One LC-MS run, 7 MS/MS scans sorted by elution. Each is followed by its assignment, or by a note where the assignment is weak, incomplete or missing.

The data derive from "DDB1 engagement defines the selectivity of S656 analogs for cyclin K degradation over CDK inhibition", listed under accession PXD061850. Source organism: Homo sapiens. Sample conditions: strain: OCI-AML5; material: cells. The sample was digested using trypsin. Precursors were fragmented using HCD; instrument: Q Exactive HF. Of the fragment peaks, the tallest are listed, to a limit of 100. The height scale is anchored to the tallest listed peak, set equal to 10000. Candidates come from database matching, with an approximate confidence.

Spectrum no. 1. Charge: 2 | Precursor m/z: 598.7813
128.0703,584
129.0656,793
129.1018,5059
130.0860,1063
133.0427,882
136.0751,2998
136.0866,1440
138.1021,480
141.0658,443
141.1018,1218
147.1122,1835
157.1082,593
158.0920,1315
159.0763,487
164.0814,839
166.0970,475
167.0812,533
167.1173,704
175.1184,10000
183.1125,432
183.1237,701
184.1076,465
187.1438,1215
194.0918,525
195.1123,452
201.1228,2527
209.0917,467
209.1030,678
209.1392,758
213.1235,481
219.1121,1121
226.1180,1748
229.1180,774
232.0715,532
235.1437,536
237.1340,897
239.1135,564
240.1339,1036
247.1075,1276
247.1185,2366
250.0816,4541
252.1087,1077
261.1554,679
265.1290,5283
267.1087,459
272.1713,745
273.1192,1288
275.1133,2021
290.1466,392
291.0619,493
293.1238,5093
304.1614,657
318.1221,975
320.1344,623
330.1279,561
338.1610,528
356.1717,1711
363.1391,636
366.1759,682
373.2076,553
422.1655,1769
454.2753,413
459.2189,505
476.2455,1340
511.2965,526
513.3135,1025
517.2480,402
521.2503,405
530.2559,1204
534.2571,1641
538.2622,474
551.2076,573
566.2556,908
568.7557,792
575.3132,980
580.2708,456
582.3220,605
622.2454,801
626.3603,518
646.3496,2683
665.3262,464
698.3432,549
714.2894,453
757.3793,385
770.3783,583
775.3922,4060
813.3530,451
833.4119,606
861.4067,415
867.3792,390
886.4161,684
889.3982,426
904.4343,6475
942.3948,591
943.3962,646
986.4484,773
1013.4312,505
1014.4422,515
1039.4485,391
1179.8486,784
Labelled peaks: a1 at 128.07, y1-H2O at 157.11, y1-NH3 at 158.09, y1 at 175.12, a2 at 265.13, y2-NH3 at 273.12, b2-H2O at 275.11, y2 at 290.15, b2 at 293.12, int EEA at 330.13, b3 at 422.17, y4-NH3 at 459.22, y4 at 476.25, y9²⁺ at 521.25, b4 at 551.21, y5 at 575.31, b5 at 622.25, y6 at 646.35, y7-H2O at 757.38, y7 at 775.39, y8-H2O at 886.42, b8-H2O at 889.40, y8 at 904.43
Best candidate: [+26.0157]-EHEEAVSVDR (high, 85%)
Precursor error: +0.9 ppm; Organism: Homo sapiens

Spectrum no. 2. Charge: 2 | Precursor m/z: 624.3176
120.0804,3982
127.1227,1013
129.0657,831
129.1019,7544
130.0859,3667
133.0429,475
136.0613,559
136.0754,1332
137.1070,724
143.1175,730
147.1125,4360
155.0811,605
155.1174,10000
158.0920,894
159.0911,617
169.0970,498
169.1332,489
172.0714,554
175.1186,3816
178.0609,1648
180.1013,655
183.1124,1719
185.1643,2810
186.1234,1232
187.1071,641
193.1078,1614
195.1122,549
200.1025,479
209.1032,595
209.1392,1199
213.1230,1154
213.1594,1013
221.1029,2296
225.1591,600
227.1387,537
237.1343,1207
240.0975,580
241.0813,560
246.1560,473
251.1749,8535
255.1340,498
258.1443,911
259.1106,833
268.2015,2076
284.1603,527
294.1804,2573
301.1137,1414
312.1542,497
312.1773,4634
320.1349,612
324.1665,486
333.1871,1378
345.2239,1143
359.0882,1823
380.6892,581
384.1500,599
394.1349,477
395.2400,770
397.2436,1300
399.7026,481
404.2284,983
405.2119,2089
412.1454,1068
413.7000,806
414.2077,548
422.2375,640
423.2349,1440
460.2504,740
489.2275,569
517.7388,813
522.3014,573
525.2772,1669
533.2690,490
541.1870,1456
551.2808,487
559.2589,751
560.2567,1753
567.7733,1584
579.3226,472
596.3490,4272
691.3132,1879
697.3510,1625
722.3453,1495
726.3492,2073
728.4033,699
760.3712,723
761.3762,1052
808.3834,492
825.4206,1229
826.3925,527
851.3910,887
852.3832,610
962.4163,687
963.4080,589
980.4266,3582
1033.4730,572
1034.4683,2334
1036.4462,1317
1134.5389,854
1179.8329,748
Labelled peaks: no ion series assigned
Best candidate: unassigned

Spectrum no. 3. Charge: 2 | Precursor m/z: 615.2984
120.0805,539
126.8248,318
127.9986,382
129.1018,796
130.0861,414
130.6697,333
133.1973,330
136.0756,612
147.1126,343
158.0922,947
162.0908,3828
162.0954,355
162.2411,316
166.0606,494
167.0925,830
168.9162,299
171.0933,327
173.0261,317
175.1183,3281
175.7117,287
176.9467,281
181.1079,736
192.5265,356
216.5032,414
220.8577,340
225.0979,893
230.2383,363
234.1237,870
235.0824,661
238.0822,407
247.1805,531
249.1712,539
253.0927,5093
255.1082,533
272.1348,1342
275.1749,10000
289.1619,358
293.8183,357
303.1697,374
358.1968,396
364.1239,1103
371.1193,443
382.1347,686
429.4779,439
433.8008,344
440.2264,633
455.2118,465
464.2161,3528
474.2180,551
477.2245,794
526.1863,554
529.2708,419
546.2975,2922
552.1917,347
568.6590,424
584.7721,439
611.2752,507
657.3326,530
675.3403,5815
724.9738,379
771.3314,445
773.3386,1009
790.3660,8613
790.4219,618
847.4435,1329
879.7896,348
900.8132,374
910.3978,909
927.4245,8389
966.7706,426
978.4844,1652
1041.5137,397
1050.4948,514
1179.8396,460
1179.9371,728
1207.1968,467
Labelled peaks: imm Y at 136.08, y1-NH3 at 158.09, a1 at 162.09, y1 at 175.12, int HD-CO at 225.10, int HD at 253.09, y2-NH3 at 272.13, a2 at 275.17, y2 at 289.16, b2 at 303.17, int HDE-H2O at 364.12, int HDE at 382.13, b3 at 440.23, y8-H2O²⁺ at 455.21, y8²⁺ at 464.22, y5-NH3 at 529.27, y5 at 546.30, y6-H2O at 657.33, y6 at 675.34, b6 at 771.33, y7-NH3 at 773.34, y7 at 790.37, y8-NH3 at 910.40, y8 at 927.42
Best candidate: [+26.0157]-YLHDESGLNR (high, 85%)
Precursor error: -1.1 ppm; Organism: Homo sapiens

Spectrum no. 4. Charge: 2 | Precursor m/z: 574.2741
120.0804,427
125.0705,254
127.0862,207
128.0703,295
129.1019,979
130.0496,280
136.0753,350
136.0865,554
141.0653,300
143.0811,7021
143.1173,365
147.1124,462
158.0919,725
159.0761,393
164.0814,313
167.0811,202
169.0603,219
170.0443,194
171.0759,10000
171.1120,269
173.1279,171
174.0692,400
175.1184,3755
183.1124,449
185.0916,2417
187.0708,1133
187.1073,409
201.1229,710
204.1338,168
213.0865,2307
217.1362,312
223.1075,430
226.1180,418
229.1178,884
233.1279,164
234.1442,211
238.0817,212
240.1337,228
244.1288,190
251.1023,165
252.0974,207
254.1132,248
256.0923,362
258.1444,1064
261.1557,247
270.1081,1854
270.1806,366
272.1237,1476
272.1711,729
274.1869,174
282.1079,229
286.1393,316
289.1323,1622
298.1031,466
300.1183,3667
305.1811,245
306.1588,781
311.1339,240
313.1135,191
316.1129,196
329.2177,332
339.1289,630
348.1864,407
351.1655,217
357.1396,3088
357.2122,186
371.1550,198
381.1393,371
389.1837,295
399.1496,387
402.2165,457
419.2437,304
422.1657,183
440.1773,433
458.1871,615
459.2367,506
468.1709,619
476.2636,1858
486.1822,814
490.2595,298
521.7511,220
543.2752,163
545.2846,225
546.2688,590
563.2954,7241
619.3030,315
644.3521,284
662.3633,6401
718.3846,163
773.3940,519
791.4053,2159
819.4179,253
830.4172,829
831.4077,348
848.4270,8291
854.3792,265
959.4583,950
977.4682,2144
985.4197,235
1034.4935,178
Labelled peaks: a2 at 143.08, int GL-CO at 143.12, y1-NH3 at 158.09, int GE-CO at 159.08, int GE-H2O at 169.06, b2 at 171.08, int GL at 171.11, y1 at 175.12, int GE at 187.07, int VS at 187.11, int EV-CO at 201.12, int VSG-H2O at 226.12, int EV at 229.12, int SGL-H2O at 240.13, int VSG at 244.13, int SGL at 258.14, a3 at 272.12, b3-H2O at 282.11, int GEV at 286.14, y2-NH3 at 289.13, int EGE-H2O at 298.10, b3 at 300.12, y2 at 306.16, int EGE at 316.11, b4-H2O at 339.13, b4 at 357.14, int VSGL at 357.21, int SGLM at 389.18, y3-NH3 at 402.22, y3 at 419.24, a5 at 458.19, y4-NH3 at 459.24, b5-H2O at 468.17, y4 at 476.26, b5 at 486.18, y5-H2O at 545.28, y5-NH3 at 546.27, y5 at 563.30, y6-H2O at 644.35, y6 at 662.36, y7-H2O at 773.39, y7 at 791.41, y8-H2O at 830.42, y8-NH3 at 831.41, y8 at 848.43, y9-H2O at 959.46, y9 at 977.47, y10 at 1034.49
Best candidate: [+26.0157]-SGEGEVSGLMR (high, 85%)
Precursor error: -0.2 ppm; Organism: Homo sapiens

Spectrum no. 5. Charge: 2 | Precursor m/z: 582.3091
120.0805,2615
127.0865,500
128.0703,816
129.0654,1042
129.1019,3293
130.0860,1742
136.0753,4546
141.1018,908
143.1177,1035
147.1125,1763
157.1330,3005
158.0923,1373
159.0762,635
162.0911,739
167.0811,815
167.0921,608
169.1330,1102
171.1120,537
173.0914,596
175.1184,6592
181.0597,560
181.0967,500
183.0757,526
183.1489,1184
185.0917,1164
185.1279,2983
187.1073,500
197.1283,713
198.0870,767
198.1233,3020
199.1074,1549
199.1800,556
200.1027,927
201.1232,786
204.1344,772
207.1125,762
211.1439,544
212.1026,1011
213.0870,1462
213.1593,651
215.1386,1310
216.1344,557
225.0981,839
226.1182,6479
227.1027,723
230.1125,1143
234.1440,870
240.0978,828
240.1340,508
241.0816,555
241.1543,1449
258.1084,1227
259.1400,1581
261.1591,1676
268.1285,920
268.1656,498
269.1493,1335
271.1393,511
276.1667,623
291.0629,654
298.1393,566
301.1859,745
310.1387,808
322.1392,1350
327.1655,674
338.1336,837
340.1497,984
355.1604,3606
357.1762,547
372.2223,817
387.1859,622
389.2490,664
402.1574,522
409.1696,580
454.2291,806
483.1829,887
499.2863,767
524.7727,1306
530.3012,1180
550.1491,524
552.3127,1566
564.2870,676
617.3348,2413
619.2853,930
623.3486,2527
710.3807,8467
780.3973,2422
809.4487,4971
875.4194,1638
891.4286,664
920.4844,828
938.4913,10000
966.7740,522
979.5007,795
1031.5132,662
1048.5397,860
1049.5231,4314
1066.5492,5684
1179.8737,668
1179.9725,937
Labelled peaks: imm Y at 136.08, y1-NH3 at 158.09, int SA at 159.08, y1 at 175.12, int VS at 187.11, int LT-H2O at 197.13, a2 at 198.12, int LT at 215.14, b2 at 226.12, int QE-CO at 230.11, int QE-H2O at 240.10, int QE at 258.11, y2-NH3 at 259.14, y2 at 276.17, int SAY at 322.14, a3 at 327.17, b3-NH3 at 338.13, b3 at 355.16, int QEV at 357.18, y3-NH3 at 372.22, int EVSA at 387.19, y3 at 389.25, b4 at 454.23, y9-H2O²⁺ at 524.77, y4 at 552.31, y5 at 623.35, y6 at 710.38, y7 at 809.45, y8-H2O at 920.48, y8 at 938.49, y9-H2O at 1048.54, y9-NH3 at 1049.52, y9 at 1066.55
Best candidate: PQEVSAYLTR (very high, 99%)
Formula: C51H82N14O17; Precursor error: +4.6 ppm; Organism: Homo sapiens

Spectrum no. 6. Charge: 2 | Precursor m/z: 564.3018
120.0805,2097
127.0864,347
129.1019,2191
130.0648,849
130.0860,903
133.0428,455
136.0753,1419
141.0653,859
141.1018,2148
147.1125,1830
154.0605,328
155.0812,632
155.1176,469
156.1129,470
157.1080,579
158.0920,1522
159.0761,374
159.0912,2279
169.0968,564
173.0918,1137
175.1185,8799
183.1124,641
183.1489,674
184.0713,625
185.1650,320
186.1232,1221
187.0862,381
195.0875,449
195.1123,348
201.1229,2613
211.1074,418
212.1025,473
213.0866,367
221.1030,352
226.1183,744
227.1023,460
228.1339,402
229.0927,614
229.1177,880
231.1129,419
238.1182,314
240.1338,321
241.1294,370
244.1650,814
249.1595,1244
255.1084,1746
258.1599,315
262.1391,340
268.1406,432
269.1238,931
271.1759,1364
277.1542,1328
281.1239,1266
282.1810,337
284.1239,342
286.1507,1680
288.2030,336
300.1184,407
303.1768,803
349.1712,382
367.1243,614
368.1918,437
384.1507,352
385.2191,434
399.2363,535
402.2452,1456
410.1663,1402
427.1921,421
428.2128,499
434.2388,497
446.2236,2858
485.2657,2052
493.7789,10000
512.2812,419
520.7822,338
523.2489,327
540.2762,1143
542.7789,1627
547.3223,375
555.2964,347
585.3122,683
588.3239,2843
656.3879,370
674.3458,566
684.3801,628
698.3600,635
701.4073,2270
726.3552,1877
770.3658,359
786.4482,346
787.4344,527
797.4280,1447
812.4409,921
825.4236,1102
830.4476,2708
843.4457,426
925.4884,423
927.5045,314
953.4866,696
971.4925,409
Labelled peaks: y1-H2O at 157.11, y1-NH3 at 158.09, imm W at 159.09, y1 at 175.12, int VQ at 228.13, b2-NH3 at 281.12, y2-NH3 at 286.15, y2 at 303.18, y3-NH3 at 385.22, int REL at 399.24, y3 at 402.25, b3-NH3 at 410.17, b3 at 427.19, y7-NH3²⁺ at 485.27, y7²⁺ at 493.78, a4 at 512.28, b4-NH3 at 523.25, b4 at 540.28, parent-H2O²⁺ at 555.30, int RELW at 585.31, y4 at 588.32, y5-NH3 at 684.38, a5 at 698.36, y5 at 701.41, b5 at 726.36, a6 at 797.43, y6-H2O at 812.44, b6 at 825.42, y6 at 830.45, a7 at 925.49, b7 at 953.49
Best candidate: [+26.0157]-DRELWVQR (high, 90%)
Precursor error: +0.6 ppm; Organism: Homo sapiens

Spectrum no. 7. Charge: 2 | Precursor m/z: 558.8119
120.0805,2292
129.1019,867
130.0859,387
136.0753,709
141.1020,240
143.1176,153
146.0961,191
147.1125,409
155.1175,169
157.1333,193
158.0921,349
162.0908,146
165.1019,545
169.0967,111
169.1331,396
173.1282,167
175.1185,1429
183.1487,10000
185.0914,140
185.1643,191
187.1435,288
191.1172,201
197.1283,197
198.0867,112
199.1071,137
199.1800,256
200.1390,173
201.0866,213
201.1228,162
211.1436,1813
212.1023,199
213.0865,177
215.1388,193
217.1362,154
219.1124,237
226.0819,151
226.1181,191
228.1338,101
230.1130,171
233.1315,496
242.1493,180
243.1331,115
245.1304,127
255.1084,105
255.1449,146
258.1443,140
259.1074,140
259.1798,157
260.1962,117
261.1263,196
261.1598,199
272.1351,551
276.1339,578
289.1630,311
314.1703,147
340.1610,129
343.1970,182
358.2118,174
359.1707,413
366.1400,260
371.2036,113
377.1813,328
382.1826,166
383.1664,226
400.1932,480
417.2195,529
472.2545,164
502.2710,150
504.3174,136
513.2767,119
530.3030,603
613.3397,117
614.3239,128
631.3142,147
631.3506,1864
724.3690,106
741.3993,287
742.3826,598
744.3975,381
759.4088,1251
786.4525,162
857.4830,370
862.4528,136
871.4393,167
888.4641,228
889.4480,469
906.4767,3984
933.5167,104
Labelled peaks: imm F at 120.08, y1-NH3 at 158.09, y1 at 175.12, a2 at 183.15, int TI-CO at 187.14, int TI-H2O at 197.13, b2 at 211.14, int QT-H2O at 212.10, int TI at 215.14, int QT at 230.11, int IQ at 242.15, int IF at 261.16, y2-NH3 at 272.14, int FQ at 276.13, y2 at 289.16, int QTI at 343.20, b3 at 358.21, int FQT-H2O at 359.17, y6-H2O²⁺ at 371.20, int FQT at 377.18, y3-NH3 at 400.19, y3 at 417.22, y4-NH3 at 513.28, y4 at 530.30, y5-H2O at 613.34, y5-NH3 at 614.32, y5 at 631.35, y6-H2O at 741.40, y6-NH3 at 742.38, y6 at 759.41, y7-H2O at 888.46, y7-NH3 at 889.45, y7 at 906.48
Best candidate: [+26.0157]-AIFQTIQNR (moderate, 80%)